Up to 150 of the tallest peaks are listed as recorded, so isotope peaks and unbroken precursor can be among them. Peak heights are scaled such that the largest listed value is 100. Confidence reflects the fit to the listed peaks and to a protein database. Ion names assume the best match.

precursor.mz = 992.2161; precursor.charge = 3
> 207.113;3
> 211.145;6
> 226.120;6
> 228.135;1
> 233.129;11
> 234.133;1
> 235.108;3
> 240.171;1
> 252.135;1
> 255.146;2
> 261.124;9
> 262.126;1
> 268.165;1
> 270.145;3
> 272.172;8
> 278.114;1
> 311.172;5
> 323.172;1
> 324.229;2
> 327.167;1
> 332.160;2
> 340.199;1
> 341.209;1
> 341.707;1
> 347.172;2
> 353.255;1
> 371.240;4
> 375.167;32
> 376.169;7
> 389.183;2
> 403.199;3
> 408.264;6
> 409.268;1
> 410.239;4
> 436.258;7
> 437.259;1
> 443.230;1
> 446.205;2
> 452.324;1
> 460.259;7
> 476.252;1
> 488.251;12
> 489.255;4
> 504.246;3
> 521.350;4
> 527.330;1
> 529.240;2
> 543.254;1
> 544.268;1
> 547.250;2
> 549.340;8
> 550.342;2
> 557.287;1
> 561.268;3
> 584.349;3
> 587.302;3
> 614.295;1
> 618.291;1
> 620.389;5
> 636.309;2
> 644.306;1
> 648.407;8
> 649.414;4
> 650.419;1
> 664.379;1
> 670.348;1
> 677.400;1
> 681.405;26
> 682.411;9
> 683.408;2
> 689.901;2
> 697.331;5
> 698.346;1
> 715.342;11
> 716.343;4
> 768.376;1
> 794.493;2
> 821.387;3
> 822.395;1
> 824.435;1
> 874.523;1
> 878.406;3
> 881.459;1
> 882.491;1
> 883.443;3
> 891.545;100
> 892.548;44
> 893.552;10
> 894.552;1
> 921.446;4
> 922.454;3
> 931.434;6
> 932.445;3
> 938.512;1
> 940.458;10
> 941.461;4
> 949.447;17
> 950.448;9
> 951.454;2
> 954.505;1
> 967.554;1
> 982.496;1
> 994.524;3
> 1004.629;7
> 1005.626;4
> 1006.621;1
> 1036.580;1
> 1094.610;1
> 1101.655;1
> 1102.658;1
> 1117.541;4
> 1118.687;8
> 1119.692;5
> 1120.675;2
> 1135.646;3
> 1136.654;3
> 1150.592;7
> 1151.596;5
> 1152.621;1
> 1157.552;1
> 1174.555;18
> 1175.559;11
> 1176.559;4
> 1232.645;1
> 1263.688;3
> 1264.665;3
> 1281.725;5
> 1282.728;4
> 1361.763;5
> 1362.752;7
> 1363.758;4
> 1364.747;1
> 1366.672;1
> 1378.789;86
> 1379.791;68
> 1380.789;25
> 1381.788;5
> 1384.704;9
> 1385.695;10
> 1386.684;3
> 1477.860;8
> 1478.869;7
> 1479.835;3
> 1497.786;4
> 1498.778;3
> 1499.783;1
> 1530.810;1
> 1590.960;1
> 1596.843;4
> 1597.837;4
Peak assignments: 272.17 -> y2 | 371.24 -> y3 | 527.33 -> y5 | 584.35 -> y6 | 681.41 -> y7 | 341.21 -> y7^2+ | 794.49 -> y8 | 891.55 -> y9 | 1004.63 -> y10 | 1118.69 -> y11 | 1281.73 -> y12 | 1378.79 -> y13 | 689.90 -> y13^2+ | 1477.86 -> y14 | 1590.96 -> y15 | 235.11 -> b2 | 332.16 -> b3 | 403.20 -> b4 | 504.25 -> b5 | 561.27 -> b6 | 821.39 -> b8 | 878.41 -> b9 | 949.45 -> b10 | 1117.54 -> b12 | 1174.56 -> b13 | 1384.70 -> b15 | 1497.79 -> b16 | 1596.84 -> b17 | 255.15 -> y2-NH3 | 664.38 -> y7-NH3 | 874.52 -> y9-NH3 | 1101.66 -> y11-NH3 | 1361.76 -> y13-NH3 | 543.25 -> b6-H2O | 931.43 -> b10-H2O | 1366.67 -> b15-H2O | 207.11 -> a2 | 476.25 -> a5 | 921.45 -> a10 | 211.15 -> internal PL | 226.12 -> internal GAP | 228.14 -> internal NL | 233.13 -> internal YP-CO | 252.14 -> internal PAT-H2O | 261.12 -> internal YP | 268.17 -> internal GPL | 270.15 -> internal PAT | 278.11 -> internal YN | 311.17 -> internal PGGV | 323.17 -> internal PAGP | 324.23 -> internal PLI | 327.17 -> internal PATG | 375.17 -> internal PYN | 389.18 -> internal PYGA | 410.24 -> internal PGGVV | 436.26 -> internal PAGPL | 488.25 -> internal PYNL | 549.34 -> internal PAGPLI | 234.13 -> internal YP-CO 13C | 262.13 -> internal YP 13C | 376.17 -> internal PYN 13C | 437.26 -> internal PAGPL 13C | 489.26 -> internal PYNL 13C | 550.34 -> internal PAGPLI 13C | 682.41 -> y7 13C | 822.40 -> b8 13C | 892.55 -> y9 13C | 893.55 -> y9 13C2 | 894.55 -> y9 13C3 | 922.45 -> a10 13C | 932.45 -> b10-H2O 13C | 950.45 -> b10 13C | 951.45 -> b10 13C2 | 1005.63 -> y10 13C | 1006.62 -> y10 13C2 | 1102.66 -> y11-NH3 13C | 1119.69 -> y11 13C | 1175.56 -> b13 13C | 1176.56 -> b13 13C2 | 1282.73 -> y12 13C | 1379.79 -> y13 13C | 1380.79 -> y13 13C2 | 1381.79 -> y13 13C3 | 1478.87 -> y14 13C | 1498.78 -> b16 13C | 1499.78 -> b16 13C2 | 1597.84 -> b17 13C
Plausible peptides:
#1 AYPATGPYGAPAGPLIVPYNLPLPGGVVPR	99%
Modifications: none | Calculated monoisotopic mass: 2973.6116 Da | Precursor error: +5.0 ppm | Taxon: Homo sapiens | Measured neutral mass: 2973.626 Da | Stretches of unproven order: A1-Y2, P7-Y8, P11-A12, P14-L15, G26-V27, P29-R30

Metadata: Source species: Homo sapiens. Conditions of this sample: material: colon mucosa biopsy (sigmoid); clinical group: healthy control; method: nanoLC C18, Q Exactive Plus, positive DDA, label-free. The spectra were recorded with HCD fragmentation.